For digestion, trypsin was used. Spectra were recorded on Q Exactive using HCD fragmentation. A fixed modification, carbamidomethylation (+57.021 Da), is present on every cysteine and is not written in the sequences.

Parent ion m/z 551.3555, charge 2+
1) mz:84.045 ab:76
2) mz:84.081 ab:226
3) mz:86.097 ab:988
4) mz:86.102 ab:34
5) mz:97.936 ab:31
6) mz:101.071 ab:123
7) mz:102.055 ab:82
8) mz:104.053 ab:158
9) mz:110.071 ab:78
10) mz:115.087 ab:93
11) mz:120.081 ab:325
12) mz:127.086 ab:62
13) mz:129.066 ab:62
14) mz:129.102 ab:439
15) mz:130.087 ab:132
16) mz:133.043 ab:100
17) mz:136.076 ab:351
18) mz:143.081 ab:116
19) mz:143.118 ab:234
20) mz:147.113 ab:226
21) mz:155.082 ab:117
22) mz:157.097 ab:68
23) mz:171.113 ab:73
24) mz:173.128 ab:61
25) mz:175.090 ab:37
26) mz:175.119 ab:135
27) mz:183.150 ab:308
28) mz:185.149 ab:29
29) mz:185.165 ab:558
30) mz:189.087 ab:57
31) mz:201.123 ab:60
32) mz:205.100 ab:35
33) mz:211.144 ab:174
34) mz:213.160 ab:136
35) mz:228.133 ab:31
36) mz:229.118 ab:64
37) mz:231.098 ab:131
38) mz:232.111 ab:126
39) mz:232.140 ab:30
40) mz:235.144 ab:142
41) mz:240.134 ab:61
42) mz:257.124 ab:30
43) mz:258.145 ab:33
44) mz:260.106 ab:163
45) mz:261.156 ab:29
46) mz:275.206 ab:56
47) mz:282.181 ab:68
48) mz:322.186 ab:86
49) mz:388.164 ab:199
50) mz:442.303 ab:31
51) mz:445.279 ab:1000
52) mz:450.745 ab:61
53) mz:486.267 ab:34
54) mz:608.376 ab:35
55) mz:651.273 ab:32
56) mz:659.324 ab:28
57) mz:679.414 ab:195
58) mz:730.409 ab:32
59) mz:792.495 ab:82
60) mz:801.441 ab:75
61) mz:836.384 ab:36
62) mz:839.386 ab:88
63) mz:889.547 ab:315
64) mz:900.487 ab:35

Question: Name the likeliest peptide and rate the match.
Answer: LVPLAYGIKK
Reliability: 0.99

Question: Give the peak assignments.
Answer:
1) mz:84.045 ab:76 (?)
2) mz:84.081 ab:226 (immonium K-NH3)
3) mz:86.097 ab:988 (immonium L/I)
4) mz:86.102 ab:34 (?)
5) mz:97.936 ab:31 (?)
6) mz:101.071 ab:123 (?)
7) mz:102.055 ab:82 (?)
8) mz:104.053 ab:158 (?)
9) mz:110.071 ab:78 (?)
10) mz:115.087 ab:93 (?)
11) mz:120.081 ab:325 (?)
12) mz:127.086 ab:62 (?)
13) mz:129.066 ab:62 (?)
14) mz:129.102 ab:439 (y1-H2O)
15) mz:130.087 ab:132 (y1-NH3)
16) mz:133.043 ab:100 (?)
17) mz:136.076 ab:351 (immonium Y)
18) mz:143.081 ab:116 (?)
19) mz:143.118 ab:234 (int. GI-CO)
20) mz:147.113 ab:226 (y1)
21) mz:155.082 ab:117 (?)
22) mz:157.097 ab:68 (?)
23) mz:171.113 ab:73 (int. GI)
24) mz:173.128 ab:61 (?)
25) mz:175.090 ab:37 (?)
26) mz:175.119 ab:135 (?)
27) mz:183.150 ab:308 (int. PL-CO)
28) mz:185.149 ab:29 (?)
29) mz:185.165 ab:558 (a2)
30) mz:189.087 ab:57 (?)
31) mz:201.123 ab:60 (?)
32) mz:205.100 ab:35 (?)
33) mz:211.144 ab:174 (int. PL)
34) mz:213.160 ab:136 (b2)
35) mz:228.133 ab:31 (?)
36) mz:229.118 ab:64 (?)
37) mz:231.098 ab:131 (?)
38) mz:232.111 ab:126 (?)
39) mz:232.140 ab:30 (?)
40) mz:235.144 ab:142 (?)
41) mz:240.134 ab:61 (?)
42) mz:257.124 ab:30 (?)
43) mz:258.145 ab:33 (?)
44) mz:260.106 ab:163 (?)
45) mz:261.156 ab:29 (?)
46) mz:275.206 ab:56 (y2)
47) mz:282.181 ab:68 (int. PLA)
48) mz:322.186 ab:86 (?)
49) mz:388.164 ab:199 (?)
50) mz:442.303 ab:31 (?)
51) mz:445.279 ab:1000 (y8++)
52) mz:450.745 ab:61 (?)
53) mz:486.267 ab:34 (?)
54) mz:608.376 ab:35 (y5)
55) mz:651.273 ab:32 (?)
56) mz:659.324 ab:28 (?)
57) mz:679.414 ab:195 (y6)
58) mz:730.409 ab:32 (?)
59) mz:792.495 ab:82 (y7)
60) mz:801.441 ab:75 (?)
61) mz:836.384 ab:36 (?)
62) mz:839.386 ab:88 (?)
63) mz:889.547 ab:315 (y8)
64) mz:900.487 ab:35 (?)

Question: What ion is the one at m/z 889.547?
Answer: You are looking at y8 at m/z 889.547, which corresponds to the last 8 residues (PLAYGIKK), charge 1+.

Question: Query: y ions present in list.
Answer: y1, y2, y5, y6, y7 and y8.

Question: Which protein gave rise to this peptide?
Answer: Translation elongation factor EF1B beta/delta subunit guanine nucleotide exchange domain-containing protein (NEMVEDRAFT_v1g155941, A8DVB0), residues 42 to 51.